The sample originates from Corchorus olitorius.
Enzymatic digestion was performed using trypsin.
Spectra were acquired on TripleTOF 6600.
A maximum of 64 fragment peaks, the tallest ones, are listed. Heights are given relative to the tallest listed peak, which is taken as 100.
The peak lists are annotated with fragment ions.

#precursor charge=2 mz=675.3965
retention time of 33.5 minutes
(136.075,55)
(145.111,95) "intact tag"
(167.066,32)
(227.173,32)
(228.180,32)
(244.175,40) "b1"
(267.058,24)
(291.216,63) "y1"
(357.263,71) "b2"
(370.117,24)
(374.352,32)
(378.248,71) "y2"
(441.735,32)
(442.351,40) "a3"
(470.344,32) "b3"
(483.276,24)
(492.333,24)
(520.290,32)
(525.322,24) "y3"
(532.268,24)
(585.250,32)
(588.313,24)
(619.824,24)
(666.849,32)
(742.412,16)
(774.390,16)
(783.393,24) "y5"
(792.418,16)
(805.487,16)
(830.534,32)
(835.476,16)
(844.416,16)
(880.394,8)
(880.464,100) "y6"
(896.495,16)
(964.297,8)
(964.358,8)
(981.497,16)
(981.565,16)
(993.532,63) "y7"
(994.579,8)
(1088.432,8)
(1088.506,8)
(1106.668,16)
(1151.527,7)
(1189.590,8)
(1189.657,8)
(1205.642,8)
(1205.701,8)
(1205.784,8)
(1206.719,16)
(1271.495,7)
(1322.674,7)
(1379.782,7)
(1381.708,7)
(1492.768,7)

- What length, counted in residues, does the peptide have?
  9 residues in total.

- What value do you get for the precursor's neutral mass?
  The calculation (m/z − 1.00728) × 2 returns 1348.778 Da.

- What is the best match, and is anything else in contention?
  [iTRAQ4plex]-VLLPEEFSK[iTRAQ4plex]
P(correct): 99%
Alternatives: none in contention

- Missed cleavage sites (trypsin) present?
  No.

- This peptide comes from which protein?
  FAS1 domain-containing protein (COLO4_04972, A0A1R3KSE9), residues 177 to 185.

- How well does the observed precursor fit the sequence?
  The m/z calculates to 675.3996, so the error is -4.5 ppm.